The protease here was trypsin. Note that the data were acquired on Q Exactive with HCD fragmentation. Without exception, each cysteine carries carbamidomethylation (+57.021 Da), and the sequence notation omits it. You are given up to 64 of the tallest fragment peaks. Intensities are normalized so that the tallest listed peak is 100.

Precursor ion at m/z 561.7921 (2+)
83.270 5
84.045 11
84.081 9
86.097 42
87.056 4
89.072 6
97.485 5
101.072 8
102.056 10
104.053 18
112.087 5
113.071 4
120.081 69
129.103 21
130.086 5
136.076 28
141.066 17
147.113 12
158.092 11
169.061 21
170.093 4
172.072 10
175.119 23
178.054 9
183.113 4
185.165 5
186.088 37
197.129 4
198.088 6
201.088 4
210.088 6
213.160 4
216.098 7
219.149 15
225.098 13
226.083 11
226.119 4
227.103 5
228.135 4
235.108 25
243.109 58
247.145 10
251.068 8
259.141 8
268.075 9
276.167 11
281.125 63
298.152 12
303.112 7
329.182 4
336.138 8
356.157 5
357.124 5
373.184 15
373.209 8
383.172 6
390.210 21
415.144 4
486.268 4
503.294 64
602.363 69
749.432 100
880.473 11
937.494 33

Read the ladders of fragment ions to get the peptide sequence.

The precursor has m/z 561.7921 and charge 2+, which gives a neutral mass of 1121.570 Da.

y-ion ladder, read starting at the C-terminus, from H2O plus a proton (19.018):
y1 175.119: +156.101 = R
y2 276.167: +101.048 = T
y3 390.210: +114.043 = N
y4 503.294: +113.084 = L/I
y5 602.363: +99.069 = V
y6 749.432: +147.069 = F
y7 880.473: +131.041 = M
y8 937.494: +57.021 = G
Mass difference, last y ion to MH+: 185.08 = a gap, perhaps A + N, or G + Q

b ladder as read from the N-terminus, with a proton (1.007) as the base:
b2 186.088: +185.081 = a gap, perhaps A + N, or G + Q
b3 243.109: +57.021 = G

These steps get as far as [185.081 Da]GMFVLNTR, leaving the gaps open. L = Leu or Ile.

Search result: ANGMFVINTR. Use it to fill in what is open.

- AN: calculated 185.080, observed 185.081
Calculated mass 1121.565 Da; observed 1121.570 Da.

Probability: 0.99
Peak annotations:
mz,ion
175.119,y1+
276.167,y2+
390.210,y3+
503.294,y4+
602.363,y5+
749.432,y6+
880.473,y7+
937.494,y8+
186.088,b2+
243.109,b3+
259.141,y2-NH3+
373.184,y3-NH3+
486.268,y4-NH3+
169.061,b2-NH3+
225.098,b3-H2O+
226.083,b3-NH3+
357.124,b4-NH3+
158.092,a2+
172.072,int. NG
185.165,int. VI-CO
198.088,int. NT-H2O
213.160,int. VI
216.098,int. NT
219.149,int. FV-CO
228.135,int. IN
247.145,int. FV
303.112,int. NGM
329.182,int. INT
336.138,int. GMF
86.097,immonium L/I
87.056,immonium N
104.053,immonium M
112.087,immonium R-NH3
120.081,immonium F